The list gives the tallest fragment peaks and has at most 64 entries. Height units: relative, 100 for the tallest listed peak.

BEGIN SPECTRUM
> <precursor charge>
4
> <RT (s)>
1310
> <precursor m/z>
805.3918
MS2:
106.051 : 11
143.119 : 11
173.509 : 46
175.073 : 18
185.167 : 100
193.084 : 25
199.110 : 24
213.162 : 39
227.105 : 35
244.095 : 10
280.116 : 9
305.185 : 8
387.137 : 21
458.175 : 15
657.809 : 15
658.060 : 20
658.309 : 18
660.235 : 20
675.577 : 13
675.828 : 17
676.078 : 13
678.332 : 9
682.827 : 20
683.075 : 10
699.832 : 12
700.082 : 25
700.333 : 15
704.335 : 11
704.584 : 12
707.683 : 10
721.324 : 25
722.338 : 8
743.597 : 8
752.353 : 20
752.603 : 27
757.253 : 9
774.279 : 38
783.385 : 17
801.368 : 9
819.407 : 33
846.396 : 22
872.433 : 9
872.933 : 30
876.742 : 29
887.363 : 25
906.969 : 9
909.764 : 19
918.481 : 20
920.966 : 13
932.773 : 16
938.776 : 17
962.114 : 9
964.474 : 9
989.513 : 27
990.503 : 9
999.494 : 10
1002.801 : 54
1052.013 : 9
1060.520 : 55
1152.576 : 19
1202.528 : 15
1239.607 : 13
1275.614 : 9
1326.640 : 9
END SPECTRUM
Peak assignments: 106.051 -> y1; 193.084 -> y2; 280.116 -> y3; 1202.528 -> y12; 658.309 -> y13^2; 783.385 -> y15^2; 1060.520 -> y20^2; 1002.801 -> y28^3; 752.353 -> y28^4; 213.162 -> b2; 175.073 -> y2-H2O; 1052.013 -> y20-NH3^2; 1326.640 -> b24-NH3^2; 185.167 -> a2; 387.137 -> internal PEC[+57.0215]; 458.175 -> internal PEC[+57.0215]A; 660.235 -> internal PEC[+57.0215]ASD; 752.603 -> y28^4 13C
Hits:
* VLPEC[+57.0215]ASDNLPVDKDIHINWTGHGGNVSSS (fairly high)
Modifications: carbamidomethylation on C5
Molecular formula: C137H212N40O48S
Monoisotopic mass: 3217.5098 Da
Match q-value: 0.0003
From protein: 6-phosphogluconate dehydrogenase, decarboxylating 1 (GND1, P38720)
Neutral mass: 3217.538 Da
Stretches of unproven order: V1-L2, P3-L10, P11-D15, I16-H17, N19-V27

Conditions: The specimen is from Saccharomyces cerevisiae. The protease here was trypsin. Fragmentation: HCD.